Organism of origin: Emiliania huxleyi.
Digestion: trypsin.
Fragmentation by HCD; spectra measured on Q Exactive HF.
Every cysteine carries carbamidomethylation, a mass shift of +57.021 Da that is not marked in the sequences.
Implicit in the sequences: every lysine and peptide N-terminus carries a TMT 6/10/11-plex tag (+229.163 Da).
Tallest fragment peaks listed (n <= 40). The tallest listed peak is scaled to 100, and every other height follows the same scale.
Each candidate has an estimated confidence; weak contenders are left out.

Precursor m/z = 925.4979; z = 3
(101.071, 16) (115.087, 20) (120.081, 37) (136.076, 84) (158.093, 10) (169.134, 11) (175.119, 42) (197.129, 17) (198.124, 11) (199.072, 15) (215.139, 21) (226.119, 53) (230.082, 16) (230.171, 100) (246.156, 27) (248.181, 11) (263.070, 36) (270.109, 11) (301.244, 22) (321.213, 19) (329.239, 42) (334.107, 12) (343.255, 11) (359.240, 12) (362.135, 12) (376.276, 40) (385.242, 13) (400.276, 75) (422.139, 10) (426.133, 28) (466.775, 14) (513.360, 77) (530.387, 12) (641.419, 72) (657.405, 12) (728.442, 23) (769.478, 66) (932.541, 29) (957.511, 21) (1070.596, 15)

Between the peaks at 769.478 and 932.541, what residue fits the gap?
gap=163.063; residue=tyrosine (Y); residue mass=163.063

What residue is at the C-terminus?
That is arginine (R).

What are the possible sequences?
1. VALQQYM[Oxidation]DAITPQLNDALNALAR | near certain

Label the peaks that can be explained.
230.17 → cleaved tag
136.08 → imm(Y)
513.36 → b3
400.28 → b2
641.42 → b4
769.48 → b5
226.12 → internal PQ
175.12 → y1
329.24 → b1
263.07 → internal M[Oxidation]D
932.54 → b6
426.13 → internal YM[Oxidation]D
246.16 → y2
728.44 → y7
301.24 → a1
957.51 → y9
215.14 → internal IT
197.13 → internal IT-H2O
101.07 → imm(Q)
1070.60 → y10
657.41 → y6
359.24 → y3
334.11 → internal M[Oxidation]DA
198.12 → internal PQ-CO
158.09 → y1-NH3

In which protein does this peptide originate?
serine--tRNA ligase (EMIHUDRAFT_421500, R1CM81), residues 462 to 484.

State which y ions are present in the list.
y1, y2, y3, y6, y7, y9 and y10.

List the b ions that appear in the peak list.
b1, b2, b3, b4, b5 and b6.

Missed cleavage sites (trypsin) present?
None.